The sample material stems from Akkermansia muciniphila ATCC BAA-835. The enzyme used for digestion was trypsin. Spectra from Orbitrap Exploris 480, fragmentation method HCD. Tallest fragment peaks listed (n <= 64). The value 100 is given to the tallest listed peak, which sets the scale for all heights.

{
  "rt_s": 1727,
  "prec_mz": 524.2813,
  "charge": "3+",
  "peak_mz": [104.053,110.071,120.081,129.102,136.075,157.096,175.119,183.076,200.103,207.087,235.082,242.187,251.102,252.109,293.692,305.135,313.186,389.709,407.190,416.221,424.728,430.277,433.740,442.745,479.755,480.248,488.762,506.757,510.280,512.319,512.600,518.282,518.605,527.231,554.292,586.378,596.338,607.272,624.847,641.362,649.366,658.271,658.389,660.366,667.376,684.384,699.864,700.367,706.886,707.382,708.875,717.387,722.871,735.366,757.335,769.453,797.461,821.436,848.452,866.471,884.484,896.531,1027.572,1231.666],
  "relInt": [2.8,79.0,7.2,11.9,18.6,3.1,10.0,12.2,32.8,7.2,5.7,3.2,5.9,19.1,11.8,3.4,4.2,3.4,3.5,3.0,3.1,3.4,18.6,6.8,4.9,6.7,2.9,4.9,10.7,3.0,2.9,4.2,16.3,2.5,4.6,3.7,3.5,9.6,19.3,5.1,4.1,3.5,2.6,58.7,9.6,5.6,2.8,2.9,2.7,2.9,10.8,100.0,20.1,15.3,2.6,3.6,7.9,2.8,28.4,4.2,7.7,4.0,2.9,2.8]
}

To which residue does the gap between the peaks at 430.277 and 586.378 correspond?
Observed 156.101, residue mass 156.101, matched to arginine (R).

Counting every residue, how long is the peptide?
Number of residues: 14.

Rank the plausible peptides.
HNAGFMVLDRLAAR
Confidence in the match: 0.99

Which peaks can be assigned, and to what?
175.119 (y1 +R); 430.277 (y4 +LAA); 586.378 (y5 +R); 293.692 (y5^2); 596.338 (y10^2); 624.847 (y11^2 +G); 660.366 (y12^2 +A); 717.387 (y13^2 +N); 252.109 (b2 +HN); 527.231 (b5 +AGF); 658.271 (b6 +M); 684.384 (y6-17); 797.461 (y7-17); 896.531 (y8-17); 1027.572 (y9-17); 1231.666 (y11-17); 708.875 (y13-17^2); 235.082 (b2-17); 305.135 (b3-18); 518.605 (parent-17^3); 104.053 (imm. M); 110.071 (imm. H); 120.081 (imm. F)

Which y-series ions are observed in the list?
y1, y4, y5, y10, y11, y12 and y13.

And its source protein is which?
Peptidyl-tRNA hydrolase (pth, B2UPQ2), residues 23 to 36.